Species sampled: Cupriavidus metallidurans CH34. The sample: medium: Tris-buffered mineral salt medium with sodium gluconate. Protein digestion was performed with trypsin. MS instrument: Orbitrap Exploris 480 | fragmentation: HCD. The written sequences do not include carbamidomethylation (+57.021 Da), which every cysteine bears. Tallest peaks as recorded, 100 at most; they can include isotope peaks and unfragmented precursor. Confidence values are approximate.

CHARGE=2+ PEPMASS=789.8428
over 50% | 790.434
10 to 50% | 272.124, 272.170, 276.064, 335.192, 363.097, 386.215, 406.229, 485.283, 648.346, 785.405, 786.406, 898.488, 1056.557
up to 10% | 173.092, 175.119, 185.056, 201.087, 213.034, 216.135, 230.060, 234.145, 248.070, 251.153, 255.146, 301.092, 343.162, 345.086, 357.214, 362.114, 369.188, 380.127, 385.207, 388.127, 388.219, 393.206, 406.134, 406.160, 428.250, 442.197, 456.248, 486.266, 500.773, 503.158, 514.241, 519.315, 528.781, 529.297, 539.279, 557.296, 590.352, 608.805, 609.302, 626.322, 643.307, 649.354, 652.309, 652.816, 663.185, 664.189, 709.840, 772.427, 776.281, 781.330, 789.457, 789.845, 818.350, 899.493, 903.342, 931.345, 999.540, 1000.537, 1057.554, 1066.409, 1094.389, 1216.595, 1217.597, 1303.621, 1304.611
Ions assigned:
  175.119 y1 +R
  272.170 y2 +P
  386.215 y3 +N
  485.283 y4 +V
  648.346 y5 +Y
  785.405 y6 +H
  393.206 y6++
  898.488 y7 +I
  999.540 y8 +T
  1056.557 y9 +G
  528.781 y9++
  1216.595 y10 +C
  608.805 y10++
  1303.621 y11 +S
  652.309 y11++
  276.064 b2 +CD
  363.097 b3 +S
  931.345 b8
  255.146 y2-NH3
  369.188 y3-NH3
  643.307 y11-H2O++
  345.086 b3-H2O
  663.185 b6-H2O
  248.070 a2
  903.342 a8
  781.330 p-NH3++
  789.845 p++
  514.241 HYVN internal
  609.302 y10++ M+1
  649.354 y5 M+1
  652.816 y11++ M+1
  664.189 b6-H2O M+1
  786.406 y6 M+1
  899.493 y7 M+1
  1000.537 y8 M+1
  1057.554 y9 M+1
  1217.597 y10 M+1
Call: CDSCGTIHYVNPR
Certainty: 99%
Lower-ranked matches: none
Molecular formula: C64H99N21O22S2 | Protein: NUDIX hydrolase (Rmet_1217, Q1LP23) | Position in protein: 26-38 | Organism: Cupriavidus metallidurans | Order not shown by the fragments: C1-D2